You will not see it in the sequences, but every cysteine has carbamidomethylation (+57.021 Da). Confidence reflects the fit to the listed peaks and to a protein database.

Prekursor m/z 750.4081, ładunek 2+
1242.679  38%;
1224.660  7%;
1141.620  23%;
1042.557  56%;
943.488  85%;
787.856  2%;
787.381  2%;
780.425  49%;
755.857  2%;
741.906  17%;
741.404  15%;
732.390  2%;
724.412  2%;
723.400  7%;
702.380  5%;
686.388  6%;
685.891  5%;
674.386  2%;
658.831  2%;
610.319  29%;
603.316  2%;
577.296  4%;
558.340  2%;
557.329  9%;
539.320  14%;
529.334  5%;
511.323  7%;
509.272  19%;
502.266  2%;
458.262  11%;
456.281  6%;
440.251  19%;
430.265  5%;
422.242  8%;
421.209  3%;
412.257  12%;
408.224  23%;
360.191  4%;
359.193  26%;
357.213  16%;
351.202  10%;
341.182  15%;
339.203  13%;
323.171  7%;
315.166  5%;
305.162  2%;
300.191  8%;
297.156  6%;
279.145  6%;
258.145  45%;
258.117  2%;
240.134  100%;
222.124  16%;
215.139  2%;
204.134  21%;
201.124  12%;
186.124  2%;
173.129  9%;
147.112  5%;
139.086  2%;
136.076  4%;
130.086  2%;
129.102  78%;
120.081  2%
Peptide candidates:
- EKTVVYGITTGFGK - very strong
Formula: C69H110N16O21
Share of listed intensity explained: 85%
Source protein: Histidine ammonia-lyase (HAL, P42357)
Protein's organism: Homo sapiens
Residues the ladder does not order: none
Peak assignments:
1242.679  38% "y12";
1224.660  7% "y12-H2O";
1141.620  23% "y11";
1042.557  56% "y10";
943.488  85% "y9";
787.856  2% "none";
787.381  2% "none";
780.425  49% "y8";
755.857  2% "none";
741.906  17% "prec-H2O++ isotope";
741.404  15% "prec-H2O++";
732.390  2% "none";
724.412  2% "none";
723.400  7% "y7";
702.380  5% "b6-H2O";
686.388  6% "y13++ isotope";
685.891  5% "y13++";
674.386  2% "none";
658.831  2% "none";
610.319  29% "y6";
603.316  2% "none";
577.296  4% "none";
558.340  2% "none";
557.329  9% "b5";
539.320  14% "b5-H2O";
529.334  5% "a5";
511.323  7% "none";
509.272  19% "y5";
502.266  2% "none";
458.262  11% "b4";
456.281  6% "none";
440.251  19% "b4-H2O";
430.265  5% "a4";
422.242  8% "none";
421.209  3% "none";
412.257  12% "none";
408.224  23% "y4";
360.191  4% "none";
359.193  26% "b3";
357.213  16% "none";
351.202  10% "y3";
341.182  15% "b3-H2O";
339.203  13% "none";
323.171  7% "none";
315.166  5% "none";
305.162  2% "none";
300.191  8% "int. TVV";
297.156  6% "none";
279.145  6% "none";
258.145  45% "b2";
258.117  2% "none";
240.134  100% "b2-H2O";
222.124  16% "none";
215.139  2% "int. IT";
204.134  21% "y2";
201.124  12% "int. TV";
186.124  2% "y2-H2O";
173.129  9% "int. TV-CO";
147.112  5% "y1";
139.086  2% "none";
136.076  4% "immonium Y";
130.086  2% "y1-NH3";
129.102  78% "y1-H2O";
120.081  2% "immonium F"

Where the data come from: The sample was taken from Homo sapiens. Enzymatic digestion was performed using trypsin. Ions fragmented via HCD.